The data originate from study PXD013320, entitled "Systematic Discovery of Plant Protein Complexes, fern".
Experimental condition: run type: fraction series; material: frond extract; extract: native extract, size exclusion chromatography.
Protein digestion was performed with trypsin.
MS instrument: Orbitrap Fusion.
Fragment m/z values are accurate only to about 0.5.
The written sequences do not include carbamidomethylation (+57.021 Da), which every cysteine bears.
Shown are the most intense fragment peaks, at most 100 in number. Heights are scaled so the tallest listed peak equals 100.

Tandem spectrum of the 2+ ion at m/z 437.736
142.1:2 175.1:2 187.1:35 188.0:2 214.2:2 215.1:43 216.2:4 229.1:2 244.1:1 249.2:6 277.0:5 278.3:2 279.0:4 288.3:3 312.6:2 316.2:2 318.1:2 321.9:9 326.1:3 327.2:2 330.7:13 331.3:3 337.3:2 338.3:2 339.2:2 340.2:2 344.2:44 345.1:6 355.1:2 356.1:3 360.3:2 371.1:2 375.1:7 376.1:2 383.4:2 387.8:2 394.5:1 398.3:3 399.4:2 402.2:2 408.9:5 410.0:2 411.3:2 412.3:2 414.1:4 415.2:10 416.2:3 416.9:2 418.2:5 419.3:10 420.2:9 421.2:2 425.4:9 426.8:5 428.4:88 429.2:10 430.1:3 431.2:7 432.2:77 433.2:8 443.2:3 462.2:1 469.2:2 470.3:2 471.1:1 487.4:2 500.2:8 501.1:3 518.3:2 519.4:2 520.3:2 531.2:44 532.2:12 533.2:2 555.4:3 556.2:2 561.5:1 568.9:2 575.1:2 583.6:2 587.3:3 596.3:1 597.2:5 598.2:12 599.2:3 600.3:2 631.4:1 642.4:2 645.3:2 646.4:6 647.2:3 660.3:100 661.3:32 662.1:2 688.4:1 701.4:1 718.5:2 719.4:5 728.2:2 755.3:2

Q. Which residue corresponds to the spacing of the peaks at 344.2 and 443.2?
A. The spacing comes out at 99.0. That corresponds to valine (V), residue mass 99.1.

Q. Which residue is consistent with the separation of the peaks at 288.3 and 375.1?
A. With a residue mass of 87.0, serine (S) matches the gap of 86.8.

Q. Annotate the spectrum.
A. y1 +R at 175.1, y2 +I at 288.3, y3 +S at 375.1, y4 +G at 432.2, y5 +V at 531.2, y6 +E at 660.3, y6^2 at 330.7, b2 +DV at 215.1, b3 +E at 344.2, b4 +V at 443.2, b5 +G at 500.2, b6 +S at 587.3, y6-H2O^2 at 321.9, b3-H2O at 326.1, a2 at 187.1, a3 at 316.2, y4-NH3 or a4 at 415.2, precursor-H2O^2 at 428.4, y3 M+1 at 376.1, y4 M+1 at 433.2, b5 M+1 at 501.1, y5 M+1 at 532.2, y6 M+1 at 661.3

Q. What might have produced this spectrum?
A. {"DVEVGSIR": 0.99}